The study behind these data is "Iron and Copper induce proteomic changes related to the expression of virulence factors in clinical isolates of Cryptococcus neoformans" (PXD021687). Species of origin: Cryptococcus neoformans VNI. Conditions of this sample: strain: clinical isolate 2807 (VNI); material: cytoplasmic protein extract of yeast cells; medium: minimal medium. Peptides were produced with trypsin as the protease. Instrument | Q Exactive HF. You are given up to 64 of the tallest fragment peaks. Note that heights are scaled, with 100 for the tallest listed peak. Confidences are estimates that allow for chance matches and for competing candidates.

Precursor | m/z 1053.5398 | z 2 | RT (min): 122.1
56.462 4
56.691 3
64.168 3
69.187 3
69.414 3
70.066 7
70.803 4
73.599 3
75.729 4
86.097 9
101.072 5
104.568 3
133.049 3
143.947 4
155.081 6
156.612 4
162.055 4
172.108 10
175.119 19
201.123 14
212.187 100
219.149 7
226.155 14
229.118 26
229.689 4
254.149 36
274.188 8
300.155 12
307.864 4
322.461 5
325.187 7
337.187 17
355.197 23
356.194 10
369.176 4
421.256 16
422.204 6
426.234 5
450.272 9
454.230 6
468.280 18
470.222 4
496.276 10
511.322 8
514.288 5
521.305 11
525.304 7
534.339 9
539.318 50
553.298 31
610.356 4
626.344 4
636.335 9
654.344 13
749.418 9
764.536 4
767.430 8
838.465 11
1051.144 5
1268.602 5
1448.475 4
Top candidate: DIAPGVTLAPSM[+15.9949]SNMALFVR - 60%; else DIAPGVTLAPSMSNM[+15.9949]ALFVR - 35%
Protein match: Phosphoketolase (CNAG_06923, J9VR37)
Precursor neutral mass: 2105.065 Da
Labelled peaks for the first candidate: y1+ (175.119); y2+ (274.188); y3+ (421.256); y4+ (534.339); y11+ (1268.602); b2+ (229.118); b3+ (300.155); b5+ (454.230); b6+ (553.298); b7+ (654.344); b8+ (767.430); b9+ (838.465); b7-H2O+ (636.335); b8-H2O+ (749.418); a2+ (201.123); a5+ (426.234); a6+ (525.304); internal PGV (254.149); internal APGV (325.187); internal PGVT (355.197); internal PGVTL (468.280); internal PGVTLA (539.318); P immonium (70.066); L/I immonium (86.097)